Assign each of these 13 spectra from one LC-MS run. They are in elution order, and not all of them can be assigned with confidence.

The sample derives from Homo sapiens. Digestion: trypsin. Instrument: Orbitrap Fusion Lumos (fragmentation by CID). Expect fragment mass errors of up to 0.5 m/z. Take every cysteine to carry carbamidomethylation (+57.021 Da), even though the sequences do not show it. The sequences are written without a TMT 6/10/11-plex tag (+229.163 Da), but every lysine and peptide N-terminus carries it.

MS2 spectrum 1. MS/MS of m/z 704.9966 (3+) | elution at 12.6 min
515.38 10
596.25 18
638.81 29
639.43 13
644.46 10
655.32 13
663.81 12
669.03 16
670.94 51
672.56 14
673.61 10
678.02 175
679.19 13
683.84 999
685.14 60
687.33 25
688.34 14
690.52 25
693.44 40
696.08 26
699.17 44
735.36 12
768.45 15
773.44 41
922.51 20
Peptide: REEEM[+15.9949]RDTNESTNTR
Assignment confidence: highly likely
Alternative assignments: -
From protein: Transmembrane emp24 domain-containing protein 10 (TMED10, P49755); Location: 171-185
Peak annotations:
670.94 y11++
690.52 y6-NH3
699.17 parent-H2O+++
773.44 b4
922.51 y8

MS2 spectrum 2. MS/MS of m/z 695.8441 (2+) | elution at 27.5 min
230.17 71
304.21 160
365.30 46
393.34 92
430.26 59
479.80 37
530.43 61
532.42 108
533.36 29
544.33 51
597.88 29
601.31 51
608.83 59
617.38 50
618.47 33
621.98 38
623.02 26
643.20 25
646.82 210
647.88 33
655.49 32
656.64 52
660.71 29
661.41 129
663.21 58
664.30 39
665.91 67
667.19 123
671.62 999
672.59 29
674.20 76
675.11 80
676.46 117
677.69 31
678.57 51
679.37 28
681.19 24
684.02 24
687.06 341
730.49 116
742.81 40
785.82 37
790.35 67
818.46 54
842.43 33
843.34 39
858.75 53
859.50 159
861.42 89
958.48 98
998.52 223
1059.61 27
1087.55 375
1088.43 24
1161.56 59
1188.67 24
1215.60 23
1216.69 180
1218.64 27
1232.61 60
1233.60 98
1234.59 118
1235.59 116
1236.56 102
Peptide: YHAEEVEER
Assignment confidence: almost certain
Alternative assignments: -
From protein: Zinc finger CCHC domain-containing protein 8 (ZCCHC8, Q6NZY4); Location: 274-282
Peak annotations:
304.21 y2
365.30 a1
393.34 b1
530.43 b2
532.42 y4
533.36 y4 iso1
601.31 b3
661.41 y5
687.06 parent-H2O++
730.49 b4
790.35 y6
859.50 b5
861.42 y7
958.48 b6
998.52 y8
1059.61 a7
1087.55 b7
1088.43 b7 iso1
1188.67 a8
1216.69 b8

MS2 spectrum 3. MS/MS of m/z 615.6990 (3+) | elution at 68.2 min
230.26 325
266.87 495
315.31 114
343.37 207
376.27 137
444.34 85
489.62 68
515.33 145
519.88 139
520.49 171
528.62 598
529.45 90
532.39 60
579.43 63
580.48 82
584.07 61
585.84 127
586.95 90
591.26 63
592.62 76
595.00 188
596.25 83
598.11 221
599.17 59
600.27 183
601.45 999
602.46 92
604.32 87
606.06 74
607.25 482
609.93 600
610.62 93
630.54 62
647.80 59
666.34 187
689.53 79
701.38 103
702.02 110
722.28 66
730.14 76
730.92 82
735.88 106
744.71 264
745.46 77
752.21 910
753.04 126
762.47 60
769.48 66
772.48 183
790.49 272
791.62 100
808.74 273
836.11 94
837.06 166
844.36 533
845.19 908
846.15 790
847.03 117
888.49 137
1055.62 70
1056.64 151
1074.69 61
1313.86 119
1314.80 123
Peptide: LTASSTPPTLDRK
Assignment confidence: almost certain
Alternative assignments: -
From protein: Exportin-4 (XPO4, Q9C0E2); Location: 1116-1128
Peak annotations:
266.87 y2++
315.31 a1
343.37 b1
376.27 y1
444.34 b2 or b7++
515.33 b3
528.62 y7++
532.39 y2
600.27 b10++
609.93 parent-H2O+++
630.54 y3-NH3
666.34 y10++
689.53 b5
701.38 y11++
735.88 b12++
752.21 y12++
772.48 b6-H2O
790.49 b6
791.62 b6 iso1
1055.62 y7
1313.86 b11
1314.80 b11 iso1

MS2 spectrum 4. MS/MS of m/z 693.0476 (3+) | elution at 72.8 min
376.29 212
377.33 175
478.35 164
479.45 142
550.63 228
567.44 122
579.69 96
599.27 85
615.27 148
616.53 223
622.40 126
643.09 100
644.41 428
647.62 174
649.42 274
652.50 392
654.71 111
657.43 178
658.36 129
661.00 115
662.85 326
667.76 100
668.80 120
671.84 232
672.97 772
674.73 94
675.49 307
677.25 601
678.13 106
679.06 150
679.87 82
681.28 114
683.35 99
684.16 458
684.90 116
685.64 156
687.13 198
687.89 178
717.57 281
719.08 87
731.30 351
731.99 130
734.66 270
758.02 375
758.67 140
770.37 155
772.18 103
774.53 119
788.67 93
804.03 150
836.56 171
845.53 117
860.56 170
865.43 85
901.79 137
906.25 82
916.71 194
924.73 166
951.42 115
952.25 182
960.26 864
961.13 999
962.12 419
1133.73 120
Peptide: GAISSEAVCKPLCAR
Assignment confidence: highly likely
Alternative assignments: -
From protein: Carbohydrate sulfotransferase 6 (CHST6, Q9GZX3); Location: 141-155
Peak annotations:
567.44 y7++
599.27 y5-NH3
652.50 y9++
731.30 b10++
774.53 b6
804.03 y12++
836.56 b12++
845.53 b7
860.56 y13++
916.71 b13++
952.25 b14++
1133.73 y7

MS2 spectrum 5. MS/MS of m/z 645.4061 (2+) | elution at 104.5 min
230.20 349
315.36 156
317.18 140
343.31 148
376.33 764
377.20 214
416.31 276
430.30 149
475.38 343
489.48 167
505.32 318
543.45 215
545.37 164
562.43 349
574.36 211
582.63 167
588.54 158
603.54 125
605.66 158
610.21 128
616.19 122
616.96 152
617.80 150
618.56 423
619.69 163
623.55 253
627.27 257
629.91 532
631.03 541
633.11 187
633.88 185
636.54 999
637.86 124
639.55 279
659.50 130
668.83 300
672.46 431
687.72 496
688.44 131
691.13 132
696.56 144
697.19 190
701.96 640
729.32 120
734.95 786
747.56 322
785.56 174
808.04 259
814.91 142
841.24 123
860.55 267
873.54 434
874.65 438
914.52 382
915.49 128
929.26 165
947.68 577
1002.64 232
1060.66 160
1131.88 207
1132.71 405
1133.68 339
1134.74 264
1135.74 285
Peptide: LSLEELK
Assignment confidence: highly likely
Alternative assignments: LSLLEEK, less likely
The evidence is split between these peptides.
From protein: Organic anion transporter 3 (SLC22A8, Q8TCC7); Location: 292-298
Peak annotations (first sequence):
315.36 a1
343.31 b1
376.33 y1
377.20 y1 iso1
430.30 b2
489.48 y2
543.45 b3
618.56 y3
619.69 y3 iso1
636.54 parent-H2O++
672.46 b4
747.56 y4
860.55 y5
914.52 b6
915.49 b6 iso1
947.68 y6

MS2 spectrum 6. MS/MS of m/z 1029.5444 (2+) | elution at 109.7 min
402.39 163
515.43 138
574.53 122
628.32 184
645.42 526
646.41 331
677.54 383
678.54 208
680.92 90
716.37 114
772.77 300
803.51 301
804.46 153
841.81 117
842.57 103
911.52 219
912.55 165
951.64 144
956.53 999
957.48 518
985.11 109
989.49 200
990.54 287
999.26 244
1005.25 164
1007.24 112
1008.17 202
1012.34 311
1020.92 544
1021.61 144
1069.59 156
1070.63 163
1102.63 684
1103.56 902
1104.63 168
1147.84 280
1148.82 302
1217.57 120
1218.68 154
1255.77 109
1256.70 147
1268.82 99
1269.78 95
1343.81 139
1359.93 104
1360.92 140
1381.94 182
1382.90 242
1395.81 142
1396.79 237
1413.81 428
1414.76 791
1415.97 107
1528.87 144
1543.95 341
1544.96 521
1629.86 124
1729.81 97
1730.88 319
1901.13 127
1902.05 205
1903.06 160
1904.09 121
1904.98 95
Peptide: VTTNPVDLWSAPSSQAR
Assignment confidence: almost certain
Alternative assignments: -
From protein: NPC intracellular cholesterol transporter 1 (NPC1, O15118); Location: 373-389
Peak annotations:
402.39 a2
628.32 y6-NH3 or b4-NH3
645.42 y6 or b4
716.37 y7
803.51 y8
804.46 y8 iso1
956.53 b7
957.48 b7 iso1
989.49 y9
1020.92 parent-H2O++
1069.59 b8
1102.63 y10
1217.57 y11
1255.77 b9
1395.81 b11-H2O
1396.79 b11-NH3
1413.81 y13
1729.81 y16

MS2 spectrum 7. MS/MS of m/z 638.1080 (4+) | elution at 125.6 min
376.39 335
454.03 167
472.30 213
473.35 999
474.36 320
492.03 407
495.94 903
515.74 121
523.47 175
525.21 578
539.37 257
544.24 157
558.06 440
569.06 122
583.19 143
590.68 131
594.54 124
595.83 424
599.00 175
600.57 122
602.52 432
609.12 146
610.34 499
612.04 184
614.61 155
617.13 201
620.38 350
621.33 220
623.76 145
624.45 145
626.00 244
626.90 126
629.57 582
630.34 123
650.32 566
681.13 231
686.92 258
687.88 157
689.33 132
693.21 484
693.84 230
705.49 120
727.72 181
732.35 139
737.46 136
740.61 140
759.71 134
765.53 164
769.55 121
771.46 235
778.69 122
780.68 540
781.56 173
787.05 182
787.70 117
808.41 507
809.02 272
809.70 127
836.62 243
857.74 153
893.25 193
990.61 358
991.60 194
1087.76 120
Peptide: QNPPPNLPPGSLVMLYEPK
Assignment confidence: almost certain
Alternative assignments: -
From protein: Schlafen family member 5 (SLFN5, Q08AF3); Location: 731-749
Peak annotations:
376.39 y1
472.30 b2
473.35 y2
474.36 y2 iso1
602.52 y3
732.35 y11++
765.53 y4
780.68 y12++
836.62 b14++
893.25 b15++
990.61 b7
991.60 b7 iso1
1087.76 b8 or b18++

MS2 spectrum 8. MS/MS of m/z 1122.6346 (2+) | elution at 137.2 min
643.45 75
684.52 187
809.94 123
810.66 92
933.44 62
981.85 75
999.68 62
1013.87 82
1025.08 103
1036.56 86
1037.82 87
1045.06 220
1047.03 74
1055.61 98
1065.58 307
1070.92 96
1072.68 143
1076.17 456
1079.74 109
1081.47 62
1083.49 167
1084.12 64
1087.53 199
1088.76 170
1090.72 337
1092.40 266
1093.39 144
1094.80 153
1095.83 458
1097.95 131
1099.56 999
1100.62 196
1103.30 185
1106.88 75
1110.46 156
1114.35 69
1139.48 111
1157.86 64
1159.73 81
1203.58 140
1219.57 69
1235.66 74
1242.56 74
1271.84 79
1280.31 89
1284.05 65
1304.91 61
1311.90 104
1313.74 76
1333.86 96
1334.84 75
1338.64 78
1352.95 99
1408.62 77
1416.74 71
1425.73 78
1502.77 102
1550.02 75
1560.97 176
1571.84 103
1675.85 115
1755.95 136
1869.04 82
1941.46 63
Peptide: LLLDCQDIENQLAIK
Assignment confidence: highly likely
Alternative assignments: -
From protein: Nesprin-2 (SYNE2, Q8WXH0); Location: 5208-5222
Peak annotations:
684.52 b4
1087.53 b7
1157.86 y8
1425.73 b10-H2O
1560.97 y11
1571.84 b11
1675.85 y12
1755.95 b13
1869.04 b14

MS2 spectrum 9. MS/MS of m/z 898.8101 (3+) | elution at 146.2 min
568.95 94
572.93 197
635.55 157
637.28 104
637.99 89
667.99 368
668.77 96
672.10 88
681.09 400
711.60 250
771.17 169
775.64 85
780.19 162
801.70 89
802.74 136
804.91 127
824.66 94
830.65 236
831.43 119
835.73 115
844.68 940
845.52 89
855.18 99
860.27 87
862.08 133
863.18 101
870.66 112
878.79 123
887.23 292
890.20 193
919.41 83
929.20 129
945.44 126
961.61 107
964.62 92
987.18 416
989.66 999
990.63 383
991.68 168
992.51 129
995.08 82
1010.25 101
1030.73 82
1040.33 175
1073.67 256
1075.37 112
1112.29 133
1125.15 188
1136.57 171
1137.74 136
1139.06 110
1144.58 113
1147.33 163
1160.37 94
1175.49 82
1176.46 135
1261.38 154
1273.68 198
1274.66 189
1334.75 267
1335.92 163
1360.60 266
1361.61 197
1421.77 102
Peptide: SLAESLDQAESPTFPYLNTLLR
Assignment confidence: highly likely
Alternative assignments: -
From protein: Exosome complex exonuclease RRP44 (DIS3, Q9Y2L1); Location: 720-741
Peak annotations:
667.99 y11++
681.09 b11++
711.60 y12++
780.19 b13++
830.65 b6
844.68 b14-H2O++
945.44 b7
989.66 y8 or y17++
1040.33 b17++
1073.67 b8
1136.57 y9
1137.74 y9 iso1
1144.58 b9
1273.68 b10
1274.66 b10 iso1
1334.75 y11
1335.92 y11 iso1
1360.60 b11
1361.61 b11 iso1
1421.77 y12

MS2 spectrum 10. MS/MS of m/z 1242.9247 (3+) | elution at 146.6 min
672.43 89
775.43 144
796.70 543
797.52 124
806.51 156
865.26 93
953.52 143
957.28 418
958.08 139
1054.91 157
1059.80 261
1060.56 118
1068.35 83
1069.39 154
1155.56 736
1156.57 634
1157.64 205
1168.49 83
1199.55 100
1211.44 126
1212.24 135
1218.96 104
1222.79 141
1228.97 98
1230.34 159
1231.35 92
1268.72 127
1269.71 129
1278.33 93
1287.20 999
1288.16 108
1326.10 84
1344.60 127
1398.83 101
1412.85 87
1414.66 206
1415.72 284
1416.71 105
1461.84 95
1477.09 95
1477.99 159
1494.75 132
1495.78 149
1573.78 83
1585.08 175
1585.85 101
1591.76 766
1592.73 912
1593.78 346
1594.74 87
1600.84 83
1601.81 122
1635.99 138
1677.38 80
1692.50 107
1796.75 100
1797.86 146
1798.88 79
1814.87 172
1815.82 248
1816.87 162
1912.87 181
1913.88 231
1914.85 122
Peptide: DFNSIFSDMGAWTLPSHPPELPGPESETPGER
Assignment confidence: highly likely
Alternative assignments: -
From protein: HCLS1-associated protein X-1 (HAX1, O00165); Location: 87-118
Peak annotations:
775.43 y7
796.70 y15++
806.51 b5
865.26 y16++
953.52 b6
957.28 y18++
1155.56 y11 or b8
1212.24 y23-H2O++
1230.34 b20++
1268.72 y12
1344.60 y25++
1414.66 b11
1494.75 y14
1495.78 y14 iso1
1573.78 y15-H2O
1585.08 b27++
1591.76 y15
1592.73 y15 iso1
1600.84 b12
1797.86 b14-NH3 or y17-H2O
1814.87 b14
1815.82 y17
1816.87 y17 iso1
1912.87 y18
1913.88 y18 iso1

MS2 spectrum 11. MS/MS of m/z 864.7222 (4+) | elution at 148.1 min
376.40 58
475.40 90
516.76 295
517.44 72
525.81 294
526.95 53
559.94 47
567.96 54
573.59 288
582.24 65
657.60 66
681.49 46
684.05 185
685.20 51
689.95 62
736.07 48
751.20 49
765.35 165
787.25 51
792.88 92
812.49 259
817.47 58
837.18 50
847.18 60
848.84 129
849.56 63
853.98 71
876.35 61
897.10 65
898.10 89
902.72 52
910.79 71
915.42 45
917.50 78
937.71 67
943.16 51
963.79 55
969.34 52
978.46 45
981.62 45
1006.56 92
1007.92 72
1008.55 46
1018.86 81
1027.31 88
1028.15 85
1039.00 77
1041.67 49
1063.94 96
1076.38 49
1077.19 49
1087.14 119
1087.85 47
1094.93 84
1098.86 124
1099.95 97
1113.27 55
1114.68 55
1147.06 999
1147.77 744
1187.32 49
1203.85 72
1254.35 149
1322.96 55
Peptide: LPGALMHTLPAAQMVITDLSAPEERPAALGR
Assignment confidence: almost certain
Alternative assignments: -
From protein: Solute carrier family 67 member A1 (SLC67A1, Q96BI1); Location: 125-155
Peak annotations:
475.40 b7++
525.81 b8++
681.49 b5
684.05 y13++
765.35 y22+++
812.49 b6
848.84 y16++
898.10 y17++
937.71 b16++
1006.56 y29+++
1027.31 y19++
1094.93 b30+++
1098.86 y21++
1147.06 y22++
1203.85 y23++
1254.35 y24++
1322.96 y25++

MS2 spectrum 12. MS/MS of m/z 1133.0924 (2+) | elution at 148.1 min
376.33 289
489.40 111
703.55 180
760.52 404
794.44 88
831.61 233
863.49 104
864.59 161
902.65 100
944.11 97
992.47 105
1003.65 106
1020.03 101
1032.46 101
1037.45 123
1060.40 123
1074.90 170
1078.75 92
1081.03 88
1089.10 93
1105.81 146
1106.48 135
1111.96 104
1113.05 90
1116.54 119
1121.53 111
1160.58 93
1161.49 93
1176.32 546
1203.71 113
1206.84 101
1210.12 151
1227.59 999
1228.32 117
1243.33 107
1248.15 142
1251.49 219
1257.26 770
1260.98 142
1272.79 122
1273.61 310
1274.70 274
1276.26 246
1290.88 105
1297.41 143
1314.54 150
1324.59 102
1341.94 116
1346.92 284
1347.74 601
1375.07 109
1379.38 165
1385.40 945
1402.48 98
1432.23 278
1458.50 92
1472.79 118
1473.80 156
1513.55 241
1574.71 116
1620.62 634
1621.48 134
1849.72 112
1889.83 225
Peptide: WM[+15.9949]EWNPGFPLSIDAK
Assignment confidence: about even
Alternative assignments: LEMEMERMRQTHSK selected as M+1, less likely
The evidence is split between these peptides.
Peak annotations (first sequence):
376.33 y1
992.47 b5
1176.32 y9
1273.61 y10
1274.70 y10 iso1
1849.72 y14
1889.83 b14

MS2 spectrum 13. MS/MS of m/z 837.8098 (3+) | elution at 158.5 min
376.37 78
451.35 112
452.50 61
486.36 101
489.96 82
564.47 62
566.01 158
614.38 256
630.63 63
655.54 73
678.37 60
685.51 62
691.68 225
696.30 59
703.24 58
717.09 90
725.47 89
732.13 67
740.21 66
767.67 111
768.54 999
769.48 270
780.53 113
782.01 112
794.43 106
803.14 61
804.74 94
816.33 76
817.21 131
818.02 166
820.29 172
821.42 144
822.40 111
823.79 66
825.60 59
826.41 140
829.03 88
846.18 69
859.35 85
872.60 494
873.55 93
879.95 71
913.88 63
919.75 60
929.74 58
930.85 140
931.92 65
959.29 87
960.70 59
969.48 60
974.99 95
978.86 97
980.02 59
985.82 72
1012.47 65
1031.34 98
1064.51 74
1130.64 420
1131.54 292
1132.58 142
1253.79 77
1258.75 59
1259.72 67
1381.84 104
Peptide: TNPLIPLFQQPLVQEIFER
Assignment confidence: almost certain
Alternative assignments: -
From protein: TBC1 domain family member 22B (TBC1D22B, Q9NU19); Location: 275-293
Peak annotations:
451.35 y3
489.96 b7++
564.47 y4
566.01 y9++
655.54 b4
691.68 b10++
740.21 b11++
767.67 y12++
768.54 b5
769.48 b5 iso1
821.42 y6
846.18 b13++
872.60 y14++
960.70 b7-H2O
974.99 b15++
985.82 y16++
1031.34 b16++
1130.64 y9
1131.54 y9 iso1
1253.79 b9
1258.75 y10
1381.84 b10